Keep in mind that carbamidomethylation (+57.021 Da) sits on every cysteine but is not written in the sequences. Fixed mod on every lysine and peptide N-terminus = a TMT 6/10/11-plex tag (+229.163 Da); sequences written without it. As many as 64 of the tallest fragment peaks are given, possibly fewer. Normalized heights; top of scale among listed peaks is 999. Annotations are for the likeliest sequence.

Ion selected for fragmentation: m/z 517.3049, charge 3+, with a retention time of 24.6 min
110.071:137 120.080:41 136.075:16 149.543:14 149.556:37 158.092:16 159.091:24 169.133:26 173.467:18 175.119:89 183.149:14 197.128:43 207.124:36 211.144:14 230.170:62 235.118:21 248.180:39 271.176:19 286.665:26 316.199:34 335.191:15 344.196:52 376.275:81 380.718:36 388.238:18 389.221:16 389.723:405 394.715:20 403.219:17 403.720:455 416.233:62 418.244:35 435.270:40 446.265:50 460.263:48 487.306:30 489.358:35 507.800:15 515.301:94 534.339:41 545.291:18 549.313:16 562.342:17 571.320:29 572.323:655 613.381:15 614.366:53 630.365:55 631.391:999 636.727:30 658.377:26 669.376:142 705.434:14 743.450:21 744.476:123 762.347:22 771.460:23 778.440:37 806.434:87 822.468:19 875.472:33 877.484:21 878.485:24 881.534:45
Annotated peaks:
y1+ 175.119
y3+ 435.270
y4+ 534.339
y5+ 631.391
y5++ 316.199
y6+ 744.476
y7+ 881.534
b2+ 416.233
b3+ 515.301
b4+ 572.323
b5+ 669.376
b6+ 806.434
b6++ 403.720
b7++ 460.263
y1-NH3+ 158.092
y2-NH3+ 271.176
y3-NH3+ 418.244
y5-NH3+ 614.366
b6-H2O++ 394.715
b9-H2O++ 549.313
a2+ 388.238
a3+ 487.306
a6+ 778.440
PV-CO internal 169.133
IP-CO internal 183.149
PV internal 197.128
PH-CO internal 207.124
IP internal 211.144
PH internal 235.118
PVF internal 344.196
Imm-H 110.071
Imm-F 120.080
whole tag 230.170
Interpretation: DAVGPHIPVFLR [0.99]
PTMs: only the fixed ones
Elemental formula: C70[13C]4H117N18[15N]O17
Monoisotopic mass: 1548.8979 Da
Precursor error: -3.3 ppm
Explained intensity: 75%
Source protein: NADH:flavin oxidoreductase/NADH oxidase N-terminal domain-containing protein (CTHT_0047330, G0S9V6)
Location: 261-272
Species: Chaetomium thermophilum
Measured neutral mass: 1548.893 Da
Residues the ladder does not order: D1-A2, F10-L11

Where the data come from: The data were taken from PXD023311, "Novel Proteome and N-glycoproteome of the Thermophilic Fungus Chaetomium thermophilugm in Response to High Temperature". The origin of the sample is Thermochaetoides thermophila. Experimental condition: strain: CGMCC 3.17990; material: mycelium; medium: CCM medium; time: 3 days growth; temperature: 30, 50 and 55 °C mixed in one TMT set; fraction: 17. Digested with trypsin. The measurements used Q Exactive Plus as the mass spectrometer and HCD for fragmentation.